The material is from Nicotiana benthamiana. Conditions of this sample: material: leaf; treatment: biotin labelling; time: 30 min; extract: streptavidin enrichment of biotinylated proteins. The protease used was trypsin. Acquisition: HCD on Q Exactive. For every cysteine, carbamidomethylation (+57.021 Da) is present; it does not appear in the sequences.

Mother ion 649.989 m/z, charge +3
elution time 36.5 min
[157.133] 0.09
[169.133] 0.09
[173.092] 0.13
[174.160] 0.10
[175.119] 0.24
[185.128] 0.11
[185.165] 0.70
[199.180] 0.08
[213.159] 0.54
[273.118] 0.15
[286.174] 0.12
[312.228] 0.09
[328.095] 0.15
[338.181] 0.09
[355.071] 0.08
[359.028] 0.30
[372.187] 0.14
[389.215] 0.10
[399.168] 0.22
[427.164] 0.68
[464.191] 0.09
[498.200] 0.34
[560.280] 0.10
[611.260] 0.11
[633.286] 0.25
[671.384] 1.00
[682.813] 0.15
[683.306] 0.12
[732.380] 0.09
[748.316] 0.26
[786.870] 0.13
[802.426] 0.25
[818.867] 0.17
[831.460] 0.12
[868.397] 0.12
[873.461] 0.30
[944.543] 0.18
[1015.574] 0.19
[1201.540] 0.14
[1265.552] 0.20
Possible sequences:
1) VIVSGGAVGEM(ox)ALHFCER - high
Calculated monoisotopic mass: 1946.9343 Da | Intensity explained: 36% | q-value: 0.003 | Precursor neutral mass: 1946.945 Da | Order not fixed by the main ion series: V1-I2, S4-A7, G9-L13, C16-E17
Assignments:
a2 185.165
b2 213.159
y5 748.316
y1 175.119
y10 1265.552
y15(2+) 818.867
y11(2+) 682.813
int(SGGA) 273.118
y10-CH4SO 1201.540
y15-CH4SO(2+) 786.870
y16(2+) 868.397
y4 611.260
y3 464.191
b3 312.228
Further peaks fit a co-eluting peptide: TAIAIDTILNQK [z=2] - b2 173.092, b3 286.174, y3 389.215, y7 831.460, y8 944.543, y9 1015.574